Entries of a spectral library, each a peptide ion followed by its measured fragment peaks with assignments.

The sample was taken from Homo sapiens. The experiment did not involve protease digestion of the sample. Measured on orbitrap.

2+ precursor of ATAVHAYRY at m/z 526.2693
110.071[32] "Imm-H"
112.087[3] "Imm-R-NH3"
127.087[2]
129.102[9]
136.076[13] "Imm-Y"
143.118[6]
145.097[12] "a2"
155.081[22] "b2-H2O"
157.097[5]
173.092[11] "b2"
181.098[5]
181.108[3] "int HA-CO"
185.092[3]
198.124[2]
203.081[3]
207.113[2]
209.094[2]
209.103[10] "int HA"
226.119[35] "b3-H2O"
227.034[4]
237.135[7] "int VH"
254.161[2]
303.146[4]
308.172[5] "int AVH"
321.155[7] "y2-NH3"
330.203[3]
331.114[3]
338.182[5] "y2"
367.677[4]
372.166[2] "int HAY"
379.209[3] "int AVHA"
404.709[3] "y6²⁺"
419.238[5]
460.756[2]
461.250[3]
469.251[3]
501.245[12] "y3"
528.267[3] "int HAYR"
546.279[30]
572.282[45] "y4"
583.358[14]
637.294[4]
645.347[4]
692.315[8] "y5-NH3"
705.380[3]
709.341[100] "y5"
716.384[6]
722.405[8]
722.431[6]
734.348[5]
808.410[18] "y6"
817.431[19]
831.399[2]
833.463[2]
834.460[3]
850.490[10]
876.515[4]
879.446[20] "y7"
908.506[4]
938.517[56]
947.543[11]
1021.594[5]
1034.573[9]
1051.600[87]
Posterior probability: 99%

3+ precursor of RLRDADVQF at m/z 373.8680
110.071[2]
111.044[1]
112.087[1] "Imm-R-NH3"
114.091[9]
120.081[30] "Imm-F"
121.065[1]
129.102[3]
136.076[6]
143.118[2]
157.108[1]
165.055[2]
166.086[13] "y1"
169.086[3]
182.081[2]
210.149[19]
213.112[1]
227.175[2]
228.160[10]
231.113[4]
235.144[2]
235.172[1]
242.139[2]
242.198[1] "a2"
245.186[2]
262.651[1] "b4-NH3²⁺"
270.193[3] "b2"
277.118[4] "y2-NH3"
288.007[2]
303.159[1]
306.683[3] "b5²⁺"
315.196[2]
319.691[2]
321.170[1]
334.672[2]
337.212[9]
355.134[1]
355.223[5]
356.071[3]
358.067[3]
369.261[2]
399.733[1]
405.796[1]
413.238[1]
440.297[2]
456.293[3]
477.759[2] "b8²⁺"
524.294[3] "b4-NH3"
541.321[15] "b4"
544.446[2]
568.273[2]
571.012[2]
573.005[3]
595.333[2] "b5-NH3"
655.399[19]
668.335[1]
710.357[12] "b6-NH3"
727.384[100] "b6"
729.352[2]
747.310[2]
747.422[2]
826.453[5] "b7"
843.479[12]
926.516[3]
940.631[3]
Posterior probability: 99%

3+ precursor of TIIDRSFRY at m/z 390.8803
112.087[3] "Imm-R-NH3"
115.087[2]
126.128[1]
133.086[3]
136.076[8] "Imm-Y"
143.118[4]
149.023[7]
165.055[3]
169.133[4]
175.119[3]
182.081[3] "y1"
187.144[65] "a2"
199.181[3]
201.123[1] "int ID-CO"
203.081[2]
227.030[1]
229.119[1] "int ID"
239.154[5]
255.109[1]
283.238[9]
321.156[2] "y2-NH3"
335.171[2]
342.140[1]
363.214[2]
368.208[1]
385.219[2] "int IDR"
388.214[2]
388.705[1]
402.211[1]
409.220[3]
449.227[1]
470.241[1] "y7-NH3²⁺"
472.250[2] "int IDRS"
485.249[2] "y3"
506.273[1]
513.258[1]
546.762[1]
548.293[2]
565.321[22]
572.283[7] "y4"
591.326[2]
619.319[4]
636.346[3]
645.311[4]
663.321[12]
680.347[9]
711.358[7] "y5-NH3"
726.705[1]
728.383[23] "y5"
734.393[2]
758.395[3]
793.431[100]
801.395[1]
808.375[1]
809.357[1]
826.384[26] "y6-NH3"
843.409[10] "y6"
906.515[27]
939.470[3] "y7-NH3"
956.494[83] "y7"
964.439[1]
1028.854[2]
1069.578[20] "y8"
1179.565[3]
Posterior probability: 99%